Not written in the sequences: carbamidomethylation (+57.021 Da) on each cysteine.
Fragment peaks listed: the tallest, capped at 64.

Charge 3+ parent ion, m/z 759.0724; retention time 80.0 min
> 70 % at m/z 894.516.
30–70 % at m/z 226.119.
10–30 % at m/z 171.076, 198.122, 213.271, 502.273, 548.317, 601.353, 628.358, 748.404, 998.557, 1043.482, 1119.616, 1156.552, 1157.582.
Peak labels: {"894.52": "y8", "1119.62": "y10 +PQ", "1043.48": "b10", "1156.55": "b11 +L", "198.12": "internal PQ-CO", "226.12": "internal PQ", "628.36": "internal PGRGFL"}
Peptide: INGEDPGRGFLPQPGPIHVFK (60%)

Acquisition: The analysed material came from Microbacterium sp. Experimental condition: strain: Viu2A. The digestion used trypsin. These spectra were measured on Q Exactive HF.